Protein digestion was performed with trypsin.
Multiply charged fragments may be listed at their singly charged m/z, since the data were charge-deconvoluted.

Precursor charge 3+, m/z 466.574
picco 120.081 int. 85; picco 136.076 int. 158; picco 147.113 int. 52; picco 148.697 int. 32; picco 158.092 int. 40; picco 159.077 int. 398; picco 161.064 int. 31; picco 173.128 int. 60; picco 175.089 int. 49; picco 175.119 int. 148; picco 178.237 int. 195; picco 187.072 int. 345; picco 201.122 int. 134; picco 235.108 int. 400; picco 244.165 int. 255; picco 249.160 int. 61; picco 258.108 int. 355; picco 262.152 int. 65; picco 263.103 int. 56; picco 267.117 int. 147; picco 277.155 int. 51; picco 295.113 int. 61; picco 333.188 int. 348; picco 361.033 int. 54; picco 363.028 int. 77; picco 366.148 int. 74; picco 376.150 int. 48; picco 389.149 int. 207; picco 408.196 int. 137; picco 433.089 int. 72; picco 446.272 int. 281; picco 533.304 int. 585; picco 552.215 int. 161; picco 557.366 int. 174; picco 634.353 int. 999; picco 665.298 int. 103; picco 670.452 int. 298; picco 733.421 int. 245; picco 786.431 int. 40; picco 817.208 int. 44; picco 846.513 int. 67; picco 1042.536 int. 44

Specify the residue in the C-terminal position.
R = arginine.

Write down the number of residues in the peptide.
Length: 13 residues.

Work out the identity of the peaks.
634.353,y6
533.304,y5
159.077,a2
258.108,b3
333.188,y3
187.072,b2
446.272,y4
733.421,y7
389.149,b4
552.215,b5
136.076,imm Y
175.119,y1
267.117,int MY-CO
408.196,int MYL
201.122,int VT
665.298,b6
366.148,int AMY
846.513,y8
262.152,y2
249.160,int YL-CO
295.113,int MY
173.128,int VT-CO
277.155,int YL
158.092,y1-NH3

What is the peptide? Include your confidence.
DAAMYLVTSLASR
P(correct): 99%

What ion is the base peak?
You are looking at y6 at m/z 634.353, which corresponds to the last 6 residues (TSLASR), charge 1+.

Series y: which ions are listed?
y1, y2, y3, y4, y5, y6, y7 and y8.